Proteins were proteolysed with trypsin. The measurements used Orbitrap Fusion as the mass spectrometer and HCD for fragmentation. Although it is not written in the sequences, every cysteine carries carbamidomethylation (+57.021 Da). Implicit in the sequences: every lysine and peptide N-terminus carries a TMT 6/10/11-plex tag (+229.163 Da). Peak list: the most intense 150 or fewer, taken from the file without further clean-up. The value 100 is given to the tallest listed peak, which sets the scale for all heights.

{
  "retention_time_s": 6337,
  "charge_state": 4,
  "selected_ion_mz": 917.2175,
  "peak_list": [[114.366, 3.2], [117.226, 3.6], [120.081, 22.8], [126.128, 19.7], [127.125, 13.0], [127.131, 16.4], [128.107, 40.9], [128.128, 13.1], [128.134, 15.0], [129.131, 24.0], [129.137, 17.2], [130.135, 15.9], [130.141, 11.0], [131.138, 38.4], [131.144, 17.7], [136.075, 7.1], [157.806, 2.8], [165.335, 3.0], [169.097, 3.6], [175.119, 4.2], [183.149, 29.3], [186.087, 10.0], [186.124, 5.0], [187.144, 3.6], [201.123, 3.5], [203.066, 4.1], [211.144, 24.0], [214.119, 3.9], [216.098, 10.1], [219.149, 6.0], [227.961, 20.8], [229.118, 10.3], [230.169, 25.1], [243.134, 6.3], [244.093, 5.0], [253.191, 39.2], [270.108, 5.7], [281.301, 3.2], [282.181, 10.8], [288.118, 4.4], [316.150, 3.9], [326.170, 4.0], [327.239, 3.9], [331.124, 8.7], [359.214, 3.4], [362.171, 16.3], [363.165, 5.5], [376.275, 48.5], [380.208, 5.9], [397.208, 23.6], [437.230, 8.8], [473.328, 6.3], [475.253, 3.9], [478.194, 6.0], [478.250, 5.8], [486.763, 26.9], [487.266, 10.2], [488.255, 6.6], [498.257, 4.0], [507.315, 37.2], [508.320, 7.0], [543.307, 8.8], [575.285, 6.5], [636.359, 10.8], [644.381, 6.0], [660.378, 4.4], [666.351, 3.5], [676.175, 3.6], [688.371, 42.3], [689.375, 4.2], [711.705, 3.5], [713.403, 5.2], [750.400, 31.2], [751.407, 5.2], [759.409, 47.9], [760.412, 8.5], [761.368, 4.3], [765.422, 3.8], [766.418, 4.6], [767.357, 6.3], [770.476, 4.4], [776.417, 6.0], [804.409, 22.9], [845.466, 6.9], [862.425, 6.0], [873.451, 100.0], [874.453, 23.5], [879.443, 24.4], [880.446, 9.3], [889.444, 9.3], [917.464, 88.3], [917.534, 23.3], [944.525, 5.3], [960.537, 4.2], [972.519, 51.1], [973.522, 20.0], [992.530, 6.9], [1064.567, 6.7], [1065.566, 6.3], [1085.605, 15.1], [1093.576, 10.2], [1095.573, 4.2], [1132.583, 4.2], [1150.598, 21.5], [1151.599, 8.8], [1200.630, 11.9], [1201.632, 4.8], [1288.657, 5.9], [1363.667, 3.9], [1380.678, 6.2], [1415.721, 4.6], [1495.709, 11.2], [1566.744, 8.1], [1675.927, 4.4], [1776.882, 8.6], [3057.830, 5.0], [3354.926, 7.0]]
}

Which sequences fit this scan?
EESLANVIDSQFVDLPLADTEGTLENEMK
Confidence in the match: 99%
Next best: none found

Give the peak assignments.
[(120.081, "imm(F)"), (126.128, "tag reporter"), (127.125, "tag reporter"), (127.131, "tag reporter"), (128.128, "tag reporter"), (128.134, "tag reporter"), (129.131, "tag reporter"), (129.137, "tag reporter"), (130.135, "tag reporter"), (130.141, "tag reporter"), (131.138, "tag reporter"), (131.144, "tag reporter"), (183.149, "internal LP-CO"), (186.087, "internal AN"), (186.124, "internal NV-CO"), (201.123, "internal SL"), (203.066, "internal DS"), (211.144, "internal LP"), (214.119, "internal NV"), (216.098, "internal SQ"), (229.118, "internal ID"), (230.169, "intact tag"), (243.134, "internal LE"), (244.093, "internal EN"), (270.108, "internal ADT-H2O"), (282.181, "internal PLA"), (288.118, "internal ADT"), (316.150, "internal IDS"), (326.170, "internal DLP"), (331.124, "internal DSQ"), (359.214, "b1"), (362.171, "internal FVD"), (363.165, "internal SQF"), (376.275, "y1"), (397.208, "internal PLAD"), (475.253, "internal FVDL"), (478.194, "internal DSQF"), (488.255, "b2"), (498.257, "internal PLADT"), (507.315, "y2"), (508.320, "y2 isotope"), (575.285, "b3"), (636.359, "y3"), (660.378, "a4"), (688.371, "b4"), (689.375, "b4 isotope"), (750.400, "y4"), (751.407, "y4 isotope"), (759.409, "b5"), (760.412, "b5 isotope"), (862.425, "y5-NH3"), (873.451, "b6"), (874.453, "b6 isotope"), (879.443, "y5"), (880.446, "y5 isotope"), (944.525, "a7"), (972.519, "b7"), (973.522, "b7 isotope"), (992.530, "y6"), (1085.605, "b8"), (1093.576, "y7"), (1132.583, "y8-H2O"), (1150.598, "y8"), (1151.599, "y8 isotope"), (1200.630, "b9"), (1201.632, "b9 isotope"), (1363.667, "y10-NH3"), (1380.678, "y10"), (1415.721, "b11"), (1495.709, "y11"), (1566.744, "y12"), (1776.882, "b14")]

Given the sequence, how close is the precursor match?
The m/z calculates to 917.2182, so the error is -0.7 ppm.